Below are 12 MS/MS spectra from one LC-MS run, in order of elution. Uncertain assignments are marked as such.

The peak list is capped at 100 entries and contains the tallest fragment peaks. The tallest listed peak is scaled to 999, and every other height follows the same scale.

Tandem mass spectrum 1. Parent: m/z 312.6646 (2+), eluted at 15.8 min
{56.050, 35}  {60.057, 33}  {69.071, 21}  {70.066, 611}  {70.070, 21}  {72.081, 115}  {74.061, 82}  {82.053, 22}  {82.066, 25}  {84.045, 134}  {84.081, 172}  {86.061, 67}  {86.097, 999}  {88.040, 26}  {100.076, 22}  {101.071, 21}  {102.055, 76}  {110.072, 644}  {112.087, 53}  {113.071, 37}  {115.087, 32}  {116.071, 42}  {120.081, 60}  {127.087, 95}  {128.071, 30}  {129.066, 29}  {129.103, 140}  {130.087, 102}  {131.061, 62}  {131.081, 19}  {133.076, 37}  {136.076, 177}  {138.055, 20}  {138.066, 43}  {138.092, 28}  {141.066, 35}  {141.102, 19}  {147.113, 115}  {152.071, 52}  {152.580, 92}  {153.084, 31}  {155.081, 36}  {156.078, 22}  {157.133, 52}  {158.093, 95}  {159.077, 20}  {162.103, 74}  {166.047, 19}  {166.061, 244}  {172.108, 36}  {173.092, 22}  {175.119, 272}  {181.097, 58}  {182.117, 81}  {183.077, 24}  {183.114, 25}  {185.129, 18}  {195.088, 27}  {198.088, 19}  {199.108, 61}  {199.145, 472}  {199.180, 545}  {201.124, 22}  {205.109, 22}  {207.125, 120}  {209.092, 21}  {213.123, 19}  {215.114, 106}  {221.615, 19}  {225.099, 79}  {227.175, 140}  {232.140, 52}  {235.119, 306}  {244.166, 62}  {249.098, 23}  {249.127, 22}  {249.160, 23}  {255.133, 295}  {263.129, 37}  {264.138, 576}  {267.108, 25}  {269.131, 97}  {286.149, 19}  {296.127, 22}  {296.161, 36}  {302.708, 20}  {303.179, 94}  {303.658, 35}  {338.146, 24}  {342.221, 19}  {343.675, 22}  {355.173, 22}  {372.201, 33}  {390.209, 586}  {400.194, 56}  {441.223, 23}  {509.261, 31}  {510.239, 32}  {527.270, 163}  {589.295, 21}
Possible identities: not identified
Neutral mass: 623.315 Da

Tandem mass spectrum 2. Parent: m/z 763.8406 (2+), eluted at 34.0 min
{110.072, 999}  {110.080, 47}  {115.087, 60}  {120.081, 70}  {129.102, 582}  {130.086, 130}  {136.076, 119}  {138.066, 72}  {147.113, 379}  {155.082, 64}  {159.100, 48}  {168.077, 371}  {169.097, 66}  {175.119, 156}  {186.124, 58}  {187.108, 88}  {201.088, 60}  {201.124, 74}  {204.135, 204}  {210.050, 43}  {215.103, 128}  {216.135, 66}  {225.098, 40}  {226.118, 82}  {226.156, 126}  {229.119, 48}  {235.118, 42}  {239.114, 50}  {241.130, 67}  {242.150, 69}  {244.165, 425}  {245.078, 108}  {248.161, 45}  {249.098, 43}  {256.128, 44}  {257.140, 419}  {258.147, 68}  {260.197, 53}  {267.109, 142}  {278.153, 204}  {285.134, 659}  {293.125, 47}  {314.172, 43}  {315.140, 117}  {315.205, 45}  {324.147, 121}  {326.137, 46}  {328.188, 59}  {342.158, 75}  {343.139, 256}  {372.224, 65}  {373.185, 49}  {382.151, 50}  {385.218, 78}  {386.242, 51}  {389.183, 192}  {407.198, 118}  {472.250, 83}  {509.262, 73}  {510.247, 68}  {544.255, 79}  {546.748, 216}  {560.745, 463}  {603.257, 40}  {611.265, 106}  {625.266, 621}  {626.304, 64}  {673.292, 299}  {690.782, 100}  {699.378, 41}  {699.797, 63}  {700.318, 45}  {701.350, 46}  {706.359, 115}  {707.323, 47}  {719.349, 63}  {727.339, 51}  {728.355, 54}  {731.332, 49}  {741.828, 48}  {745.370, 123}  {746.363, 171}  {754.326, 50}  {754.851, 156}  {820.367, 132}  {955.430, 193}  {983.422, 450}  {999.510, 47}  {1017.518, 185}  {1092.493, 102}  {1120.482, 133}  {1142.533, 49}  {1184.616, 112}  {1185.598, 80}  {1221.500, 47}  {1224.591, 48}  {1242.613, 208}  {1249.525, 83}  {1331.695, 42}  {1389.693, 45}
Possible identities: no reliable match
Neutral mass: 1525.667 Da

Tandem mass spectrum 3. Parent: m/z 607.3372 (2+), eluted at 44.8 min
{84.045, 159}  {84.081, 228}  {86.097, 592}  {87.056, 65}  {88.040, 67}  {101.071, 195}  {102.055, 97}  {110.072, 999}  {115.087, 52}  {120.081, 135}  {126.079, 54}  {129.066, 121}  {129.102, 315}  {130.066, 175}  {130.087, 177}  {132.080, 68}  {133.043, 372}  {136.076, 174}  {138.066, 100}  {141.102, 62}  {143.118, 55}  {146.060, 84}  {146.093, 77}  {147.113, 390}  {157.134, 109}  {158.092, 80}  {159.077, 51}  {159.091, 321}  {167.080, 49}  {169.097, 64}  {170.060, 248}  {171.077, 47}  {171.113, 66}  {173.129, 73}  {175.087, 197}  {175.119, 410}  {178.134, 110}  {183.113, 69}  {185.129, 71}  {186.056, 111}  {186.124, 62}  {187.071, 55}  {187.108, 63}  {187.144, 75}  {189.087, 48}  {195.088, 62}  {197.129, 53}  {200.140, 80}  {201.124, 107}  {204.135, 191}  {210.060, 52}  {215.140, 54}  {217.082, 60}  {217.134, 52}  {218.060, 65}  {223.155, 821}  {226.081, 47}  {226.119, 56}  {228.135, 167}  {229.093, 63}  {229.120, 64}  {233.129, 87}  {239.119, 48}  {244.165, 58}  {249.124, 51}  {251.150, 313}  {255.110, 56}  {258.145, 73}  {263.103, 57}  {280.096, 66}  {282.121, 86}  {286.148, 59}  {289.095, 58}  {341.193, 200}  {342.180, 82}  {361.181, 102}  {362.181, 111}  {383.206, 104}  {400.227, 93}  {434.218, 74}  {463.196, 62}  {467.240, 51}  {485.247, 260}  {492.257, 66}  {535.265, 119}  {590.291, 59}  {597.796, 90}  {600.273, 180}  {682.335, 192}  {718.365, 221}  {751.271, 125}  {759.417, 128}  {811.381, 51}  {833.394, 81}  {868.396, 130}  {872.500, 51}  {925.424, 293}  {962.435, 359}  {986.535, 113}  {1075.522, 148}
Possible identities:
1) INNINQQTLR (0.40)
Neutral mass: 1212.660 Da
Fragment assignments:
imm. Q-NH3: 84.045
imm. L/I: 86.097
imm. N: 87.056
imm. Q: 101.071
y1-NH3: 158.092
y1: 175.119
a2: 200.140
b2: 228.135
b3: 342.180
y6: 759.417
y7: 872.500
y8: 986.535

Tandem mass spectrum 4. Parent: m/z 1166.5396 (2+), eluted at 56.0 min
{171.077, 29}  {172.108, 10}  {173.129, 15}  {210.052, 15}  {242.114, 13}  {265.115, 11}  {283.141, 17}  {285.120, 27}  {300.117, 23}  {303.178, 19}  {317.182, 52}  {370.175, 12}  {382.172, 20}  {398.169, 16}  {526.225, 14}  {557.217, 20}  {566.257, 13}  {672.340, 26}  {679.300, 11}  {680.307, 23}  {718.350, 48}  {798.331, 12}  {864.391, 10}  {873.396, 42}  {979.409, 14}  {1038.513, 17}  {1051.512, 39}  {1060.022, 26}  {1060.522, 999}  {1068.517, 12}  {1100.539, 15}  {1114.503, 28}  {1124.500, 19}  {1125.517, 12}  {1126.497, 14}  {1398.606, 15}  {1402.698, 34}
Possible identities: no peptide assigned
Neutral mass: 2331.065 Da

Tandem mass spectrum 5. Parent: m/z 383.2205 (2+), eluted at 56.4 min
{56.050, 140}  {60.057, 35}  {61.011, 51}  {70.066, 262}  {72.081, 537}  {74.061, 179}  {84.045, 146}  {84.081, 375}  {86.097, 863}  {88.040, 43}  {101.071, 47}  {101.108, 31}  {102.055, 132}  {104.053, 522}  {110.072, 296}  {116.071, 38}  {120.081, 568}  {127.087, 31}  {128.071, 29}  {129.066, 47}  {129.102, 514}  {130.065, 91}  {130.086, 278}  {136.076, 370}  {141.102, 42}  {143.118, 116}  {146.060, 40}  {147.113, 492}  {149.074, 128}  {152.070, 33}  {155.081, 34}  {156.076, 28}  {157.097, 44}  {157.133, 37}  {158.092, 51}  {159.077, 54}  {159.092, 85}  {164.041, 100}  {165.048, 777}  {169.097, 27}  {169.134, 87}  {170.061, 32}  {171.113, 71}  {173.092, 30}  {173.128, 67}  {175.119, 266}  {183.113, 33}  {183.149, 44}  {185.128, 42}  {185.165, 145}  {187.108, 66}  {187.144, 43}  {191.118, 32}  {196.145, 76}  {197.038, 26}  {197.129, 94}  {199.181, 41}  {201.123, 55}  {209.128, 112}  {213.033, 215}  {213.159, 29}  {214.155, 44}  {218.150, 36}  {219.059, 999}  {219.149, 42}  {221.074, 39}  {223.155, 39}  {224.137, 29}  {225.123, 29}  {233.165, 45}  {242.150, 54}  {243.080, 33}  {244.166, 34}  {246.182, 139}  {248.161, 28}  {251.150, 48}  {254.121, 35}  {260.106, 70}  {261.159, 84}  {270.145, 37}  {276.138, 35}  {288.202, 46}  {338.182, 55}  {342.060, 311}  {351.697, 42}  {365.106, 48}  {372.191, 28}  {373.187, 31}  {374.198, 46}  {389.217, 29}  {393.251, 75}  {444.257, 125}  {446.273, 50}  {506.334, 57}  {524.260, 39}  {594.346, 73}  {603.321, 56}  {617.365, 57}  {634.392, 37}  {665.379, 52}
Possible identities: unidentified
Neutral mass: 764.426 Da

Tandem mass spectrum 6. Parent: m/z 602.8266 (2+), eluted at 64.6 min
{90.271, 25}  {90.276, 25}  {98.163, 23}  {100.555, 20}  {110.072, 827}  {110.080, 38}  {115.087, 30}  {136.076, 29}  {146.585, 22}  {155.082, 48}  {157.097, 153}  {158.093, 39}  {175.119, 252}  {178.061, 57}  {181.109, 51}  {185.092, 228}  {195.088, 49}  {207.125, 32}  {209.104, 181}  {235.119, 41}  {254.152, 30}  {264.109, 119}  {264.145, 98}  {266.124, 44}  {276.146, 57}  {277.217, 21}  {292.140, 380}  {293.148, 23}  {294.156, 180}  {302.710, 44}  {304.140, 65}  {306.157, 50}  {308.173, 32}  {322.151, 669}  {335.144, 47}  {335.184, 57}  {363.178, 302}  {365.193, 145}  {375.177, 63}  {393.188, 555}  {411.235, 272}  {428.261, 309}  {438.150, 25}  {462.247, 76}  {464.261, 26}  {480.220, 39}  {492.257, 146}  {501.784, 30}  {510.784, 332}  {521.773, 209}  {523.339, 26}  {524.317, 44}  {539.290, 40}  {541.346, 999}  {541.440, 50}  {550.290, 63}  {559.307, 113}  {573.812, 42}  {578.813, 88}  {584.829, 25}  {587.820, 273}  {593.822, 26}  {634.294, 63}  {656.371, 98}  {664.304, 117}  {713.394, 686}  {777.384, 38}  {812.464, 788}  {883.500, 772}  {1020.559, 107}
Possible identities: no peptide assigned
Neutral mass: 1203.639 Da

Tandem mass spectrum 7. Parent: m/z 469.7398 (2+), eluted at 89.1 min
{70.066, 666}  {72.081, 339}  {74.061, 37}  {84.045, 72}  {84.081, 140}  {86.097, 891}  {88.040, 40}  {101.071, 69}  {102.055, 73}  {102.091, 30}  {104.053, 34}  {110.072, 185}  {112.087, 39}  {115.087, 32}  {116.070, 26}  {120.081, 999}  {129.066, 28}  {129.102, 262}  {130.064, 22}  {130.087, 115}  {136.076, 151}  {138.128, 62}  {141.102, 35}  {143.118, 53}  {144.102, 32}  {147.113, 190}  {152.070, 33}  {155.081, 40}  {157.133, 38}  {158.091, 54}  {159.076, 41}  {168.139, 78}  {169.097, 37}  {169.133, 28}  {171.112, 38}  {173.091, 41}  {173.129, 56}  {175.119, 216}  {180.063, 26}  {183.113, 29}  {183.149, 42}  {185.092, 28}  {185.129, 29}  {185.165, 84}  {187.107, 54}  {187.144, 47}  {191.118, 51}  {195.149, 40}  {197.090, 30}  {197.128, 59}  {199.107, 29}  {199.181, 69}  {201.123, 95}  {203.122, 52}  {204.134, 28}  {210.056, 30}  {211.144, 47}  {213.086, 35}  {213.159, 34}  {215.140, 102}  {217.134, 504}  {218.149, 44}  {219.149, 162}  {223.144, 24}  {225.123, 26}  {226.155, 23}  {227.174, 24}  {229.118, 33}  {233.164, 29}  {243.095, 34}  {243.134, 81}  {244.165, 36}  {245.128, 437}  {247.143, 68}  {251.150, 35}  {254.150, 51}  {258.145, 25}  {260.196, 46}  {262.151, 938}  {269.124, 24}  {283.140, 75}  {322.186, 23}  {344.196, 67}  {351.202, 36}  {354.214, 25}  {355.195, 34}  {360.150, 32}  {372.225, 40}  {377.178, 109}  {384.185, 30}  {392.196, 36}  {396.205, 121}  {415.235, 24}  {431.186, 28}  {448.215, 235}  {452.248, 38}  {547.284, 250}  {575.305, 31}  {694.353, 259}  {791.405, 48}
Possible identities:
1) FPFGDLSR (0.35)
Neutral mass: 937.465 Da
Fragment assignments:
imm. P: 70.066
imm. L/I: 86.097
imm. D: 88.040
imm. R-NH3: 112.087
imm. F: 120.081
y1-NH3: 158.091
internal-LS-CO: 173.129
y1: 175.119
internal-LS-H2O: 183.113
internal-LS: 201.123
a2: 217.134
internal-DL: 229.118
b2: 245.128
y2: 262.151
b3: 392.196
y7++: 396.205
y5: 547.284
y6: 694.353
y7: 791.405

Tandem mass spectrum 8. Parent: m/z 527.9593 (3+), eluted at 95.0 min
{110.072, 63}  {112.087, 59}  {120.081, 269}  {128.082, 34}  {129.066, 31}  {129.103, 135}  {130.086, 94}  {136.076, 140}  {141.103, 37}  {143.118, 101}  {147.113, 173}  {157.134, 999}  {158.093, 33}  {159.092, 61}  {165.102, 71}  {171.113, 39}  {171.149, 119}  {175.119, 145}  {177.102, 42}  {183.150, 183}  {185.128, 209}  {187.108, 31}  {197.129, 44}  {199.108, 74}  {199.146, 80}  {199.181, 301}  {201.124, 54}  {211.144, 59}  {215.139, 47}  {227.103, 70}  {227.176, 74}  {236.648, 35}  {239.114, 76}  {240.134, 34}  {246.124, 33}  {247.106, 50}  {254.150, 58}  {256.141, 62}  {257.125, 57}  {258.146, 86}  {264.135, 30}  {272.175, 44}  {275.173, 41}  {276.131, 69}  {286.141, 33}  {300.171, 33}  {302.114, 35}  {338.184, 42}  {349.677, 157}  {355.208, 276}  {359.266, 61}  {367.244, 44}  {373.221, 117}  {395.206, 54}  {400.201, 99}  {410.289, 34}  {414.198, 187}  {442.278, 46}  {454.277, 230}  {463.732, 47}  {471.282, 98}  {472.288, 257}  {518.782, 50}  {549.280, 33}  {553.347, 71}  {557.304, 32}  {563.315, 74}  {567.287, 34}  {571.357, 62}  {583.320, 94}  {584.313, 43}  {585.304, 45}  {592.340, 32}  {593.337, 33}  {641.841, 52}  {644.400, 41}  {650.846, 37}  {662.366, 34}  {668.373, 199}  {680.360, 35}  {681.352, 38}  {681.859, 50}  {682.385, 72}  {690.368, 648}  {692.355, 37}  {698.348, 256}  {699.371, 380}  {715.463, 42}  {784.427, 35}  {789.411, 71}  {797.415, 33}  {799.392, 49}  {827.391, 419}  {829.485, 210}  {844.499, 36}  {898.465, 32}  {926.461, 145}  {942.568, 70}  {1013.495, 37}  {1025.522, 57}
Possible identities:
1) THQLSLLPESSTLR (0.85)
Share of listed intensity explained: 7%
Bond coverage: 6 of 13
Neutral mass: 1580.856 Da
Fragment assignments:
imm. H: 110.072
imm. R-NH3: 112.087
y1-NH3: 158.093
y1: 175.119
b2: 239.114
y7++: 395.206
b5-H2O: 549.280
y5: 563.315
b5: 567.287
b6-H2O: 662.366
y6: 692.355
y7: 789.411

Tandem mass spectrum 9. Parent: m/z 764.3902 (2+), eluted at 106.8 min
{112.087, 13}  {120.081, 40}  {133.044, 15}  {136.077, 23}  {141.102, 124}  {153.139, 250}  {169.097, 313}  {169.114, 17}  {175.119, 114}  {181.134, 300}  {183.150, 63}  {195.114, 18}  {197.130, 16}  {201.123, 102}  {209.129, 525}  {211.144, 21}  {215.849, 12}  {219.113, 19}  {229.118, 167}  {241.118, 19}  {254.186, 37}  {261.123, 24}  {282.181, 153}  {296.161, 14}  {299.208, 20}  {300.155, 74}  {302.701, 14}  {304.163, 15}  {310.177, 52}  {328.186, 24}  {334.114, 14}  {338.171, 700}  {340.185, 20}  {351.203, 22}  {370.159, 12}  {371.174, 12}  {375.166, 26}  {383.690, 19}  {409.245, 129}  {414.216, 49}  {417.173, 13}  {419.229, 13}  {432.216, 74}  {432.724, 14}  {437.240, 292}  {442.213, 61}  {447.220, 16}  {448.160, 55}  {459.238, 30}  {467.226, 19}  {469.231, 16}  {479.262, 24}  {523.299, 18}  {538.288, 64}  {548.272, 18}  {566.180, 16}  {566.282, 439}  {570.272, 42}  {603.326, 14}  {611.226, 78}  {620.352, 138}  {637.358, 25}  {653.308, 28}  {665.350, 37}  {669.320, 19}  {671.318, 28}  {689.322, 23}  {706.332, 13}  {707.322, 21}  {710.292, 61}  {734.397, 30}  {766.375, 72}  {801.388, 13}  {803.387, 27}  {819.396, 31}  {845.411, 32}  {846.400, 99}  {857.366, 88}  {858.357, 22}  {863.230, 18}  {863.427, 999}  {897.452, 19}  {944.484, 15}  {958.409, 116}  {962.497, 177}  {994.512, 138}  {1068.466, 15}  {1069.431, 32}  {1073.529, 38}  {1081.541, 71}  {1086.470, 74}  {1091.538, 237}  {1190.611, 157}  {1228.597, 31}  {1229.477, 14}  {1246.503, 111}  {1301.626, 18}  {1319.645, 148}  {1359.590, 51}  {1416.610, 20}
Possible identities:
1) DIAFSPYNPPPGPR (0.90)
Share of listed intensity explained: 12%
Bond coverage: 9 of 13
Neutral mass: 1526.766 Da
Fragment assignments:
imm. R-NH3: 112.087
imm. F: 120.081
imm. Y: 136.077
y1: 175.119
a2: 201.123
b2: 229.118
b3: 300.155
a4: 419.229
b4: 447.220
y5: 523.299
y6-NH3: 603.326
y6: 620.352
y7: 734.397
y8: 897.452
y9: 994.512
y10: 1081.541
y11: 1228.597

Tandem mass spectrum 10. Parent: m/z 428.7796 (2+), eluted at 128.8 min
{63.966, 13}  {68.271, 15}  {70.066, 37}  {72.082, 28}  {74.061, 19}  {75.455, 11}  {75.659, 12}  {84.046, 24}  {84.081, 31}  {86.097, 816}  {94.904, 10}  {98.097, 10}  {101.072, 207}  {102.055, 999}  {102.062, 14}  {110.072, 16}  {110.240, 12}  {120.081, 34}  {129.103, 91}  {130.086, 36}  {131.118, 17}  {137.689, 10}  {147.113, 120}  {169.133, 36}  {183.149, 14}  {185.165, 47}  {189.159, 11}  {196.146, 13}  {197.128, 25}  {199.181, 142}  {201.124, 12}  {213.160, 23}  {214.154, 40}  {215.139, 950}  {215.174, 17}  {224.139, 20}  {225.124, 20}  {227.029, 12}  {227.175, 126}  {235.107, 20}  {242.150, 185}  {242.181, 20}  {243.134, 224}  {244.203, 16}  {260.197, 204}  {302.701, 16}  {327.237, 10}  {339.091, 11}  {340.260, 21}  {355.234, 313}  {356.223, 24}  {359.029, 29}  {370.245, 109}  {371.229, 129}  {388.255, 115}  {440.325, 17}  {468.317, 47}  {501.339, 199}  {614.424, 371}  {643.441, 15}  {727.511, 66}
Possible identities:
1) ELILQLK (0.25)
2) ELLIQLK (0.25)
3) EIILQLK (0.25)
4) EIIIQLK (0.25)
Neutral mass: 855.545 Da
Fragment assignments for the leading candidate:
imm. E-H2O: 84.046
imm. K-NH3: 84.081
imm. L/I: 86.097
imm. Q: 101.072
a1: 102.055
y1-H2O: 129.103
y1-NH3: 130.086
y1: 147.113
internal-LI-CO: 199.181
internal-LQ-CO: 214.154
a2: 215.139
b2-H2O: 225.124
internal-LI: 227.175
internal-LQ: 242.150
b2: 243.134
y2: 260.197
internal-LIL: 340.260
internal-ILQ: 355.234
y3-H2O: 370.245
y3-NH3: 371.229
y3: 388.255
internal-LILQ: 468.317
y4: 501.339
y5: 614.424
y6: 727.511

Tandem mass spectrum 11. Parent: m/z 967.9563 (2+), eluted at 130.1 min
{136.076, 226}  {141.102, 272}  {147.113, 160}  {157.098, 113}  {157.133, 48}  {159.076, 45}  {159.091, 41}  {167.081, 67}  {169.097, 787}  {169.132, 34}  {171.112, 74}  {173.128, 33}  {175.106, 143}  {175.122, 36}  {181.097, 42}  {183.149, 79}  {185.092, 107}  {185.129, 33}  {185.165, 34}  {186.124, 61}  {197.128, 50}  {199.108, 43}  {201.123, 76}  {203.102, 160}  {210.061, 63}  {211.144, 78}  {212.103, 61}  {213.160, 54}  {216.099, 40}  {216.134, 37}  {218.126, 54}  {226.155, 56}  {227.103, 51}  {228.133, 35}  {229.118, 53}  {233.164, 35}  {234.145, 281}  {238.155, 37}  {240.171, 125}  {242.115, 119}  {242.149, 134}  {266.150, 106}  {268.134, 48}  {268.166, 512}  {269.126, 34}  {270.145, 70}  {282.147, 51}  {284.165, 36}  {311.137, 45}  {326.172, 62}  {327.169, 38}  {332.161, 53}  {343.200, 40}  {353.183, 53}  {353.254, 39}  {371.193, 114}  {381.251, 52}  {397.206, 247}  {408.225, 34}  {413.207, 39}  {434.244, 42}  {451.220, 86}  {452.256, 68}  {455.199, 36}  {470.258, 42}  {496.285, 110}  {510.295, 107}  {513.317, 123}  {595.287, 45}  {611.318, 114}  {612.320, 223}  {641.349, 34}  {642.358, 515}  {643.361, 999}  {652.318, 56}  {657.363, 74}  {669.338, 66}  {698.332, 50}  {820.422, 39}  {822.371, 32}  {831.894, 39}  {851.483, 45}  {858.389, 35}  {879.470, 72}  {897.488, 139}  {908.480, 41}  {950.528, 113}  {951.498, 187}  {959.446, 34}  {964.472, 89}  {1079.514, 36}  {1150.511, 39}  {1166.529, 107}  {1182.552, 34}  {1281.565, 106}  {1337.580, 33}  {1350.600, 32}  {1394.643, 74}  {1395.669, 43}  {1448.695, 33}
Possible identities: no peptide assigned
Neutral mass: 1933.898 Da

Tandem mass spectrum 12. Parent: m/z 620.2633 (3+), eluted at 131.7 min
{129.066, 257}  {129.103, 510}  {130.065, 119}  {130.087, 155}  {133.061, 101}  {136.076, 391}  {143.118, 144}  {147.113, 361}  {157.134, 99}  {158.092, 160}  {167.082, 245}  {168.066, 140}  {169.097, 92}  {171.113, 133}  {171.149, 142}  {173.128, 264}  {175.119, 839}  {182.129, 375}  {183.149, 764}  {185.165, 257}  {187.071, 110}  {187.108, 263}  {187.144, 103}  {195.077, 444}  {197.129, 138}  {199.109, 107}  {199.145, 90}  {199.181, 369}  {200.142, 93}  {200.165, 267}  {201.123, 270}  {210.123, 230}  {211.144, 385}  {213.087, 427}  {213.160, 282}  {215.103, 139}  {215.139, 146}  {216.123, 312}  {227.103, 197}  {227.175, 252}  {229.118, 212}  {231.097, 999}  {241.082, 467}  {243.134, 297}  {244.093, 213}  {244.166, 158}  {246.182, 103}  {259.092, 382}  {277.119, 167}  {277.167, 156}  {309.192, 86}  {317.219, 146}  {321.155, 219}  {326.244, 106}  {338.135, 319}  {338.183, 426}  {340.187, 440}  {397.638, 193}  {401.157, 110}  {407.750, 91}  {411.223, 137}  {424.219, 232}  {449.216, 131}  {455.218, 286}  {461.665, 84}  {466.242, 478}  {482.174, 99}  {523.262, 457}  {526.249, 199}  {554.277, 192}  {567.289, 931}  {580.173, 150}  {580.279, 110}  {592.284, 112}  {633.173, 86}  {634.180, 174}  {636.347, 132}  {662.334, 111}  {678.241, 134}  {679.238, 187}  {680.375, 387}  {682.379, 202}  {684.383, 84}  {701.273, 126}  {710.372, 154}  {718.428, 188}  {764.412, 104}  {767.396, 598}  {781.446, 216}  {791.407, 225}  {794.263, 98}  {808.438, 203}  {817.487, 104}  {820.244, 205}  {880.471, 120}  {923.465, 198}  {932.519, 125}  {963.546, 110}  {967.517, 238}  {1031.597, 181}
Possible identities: no confident match
Neutral mass: 1857.768 Da
Seems to contain ions of: VKPEIDVISIGETYAVK/3 at m/z 621.02, with y1 147.113, y2 246.182, y3 317.219, b6 682.379, y6 710.372, y7 767.396, b7 781.446

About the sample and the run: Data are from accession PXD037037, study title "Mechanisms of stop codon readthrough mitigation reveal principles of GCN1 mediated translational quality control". Species in the dataset: Caenorhabditis elegans and Homo sapiens. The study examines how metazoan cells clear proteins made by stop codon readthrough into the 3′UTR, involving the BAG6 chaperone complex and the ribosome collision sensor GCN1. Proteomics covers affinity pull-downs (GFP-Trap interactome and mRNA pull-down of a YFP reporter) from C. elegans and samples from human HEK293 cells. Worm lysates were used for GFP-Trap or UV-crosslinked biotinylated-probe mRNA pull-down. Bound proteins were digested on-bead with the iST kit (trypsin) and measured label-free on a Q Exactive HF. The digest was prepared with trypsin. Instrument = Q Exactive HF; fragmentation = HCD.